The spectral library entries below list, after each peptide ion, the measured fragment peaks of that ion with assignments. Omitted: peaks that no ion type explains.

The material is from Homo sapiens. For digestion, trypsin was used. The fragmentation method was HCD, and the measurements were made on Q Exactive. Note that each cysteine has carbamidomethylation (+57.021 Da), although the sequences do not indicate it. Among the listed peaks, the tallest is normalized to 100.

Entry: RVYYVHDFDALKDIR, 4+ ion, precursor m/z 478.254
175.1194: 42 = y1;
253.0937: 18 = internal HD;
288.2030: 100 = y2;
378.1288: 6 = internal DFD;
403.2295: 21 = y3;
419.2393: 23 = b3;
467.2311: 11 = b7^2+;
531.3257: 18 = y4;
554.3089: 17 = a4;
582.3066: 21 = b4;
598.2797: 23 = b9^2+;
653.3761: 29 = a5;
681.3698: 38 = b5;
715.4531: 6 = y6
Est. probability: 99%

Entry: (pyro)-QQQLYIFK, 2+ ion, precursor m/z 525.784
147.1134: 89 = y1;
240.0977: 72 = b2;
277.1569: 47 = y2-17;
294.1799: 69 = y2;
368.1565: 100 = b3
Est. probability: 95%

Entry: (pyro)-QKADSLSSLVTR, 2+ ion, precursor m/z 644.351
158.0929: 6 = y1-17;
175.1192: 33 = y1;
201.1237: 10 = internal SL;
222.1229: 18 = b2-18;
240.1348: 45 = b2;
259.1408: 6 = y2-17;
276.1665: 6 = y2;
293.1604: 33 = b3-18;
311.1710: 26 = b3;
375.2346: 9 = y3;
426.1982: 6 = b4;
575.3524: 26 = y5;
662.3827: 100 = y6;
775.4662: 23 = y7;
862.5009: 50 = y8;
977.5259: 33 = y9;
1048.5625: 23 = y10
Est. probability: 99%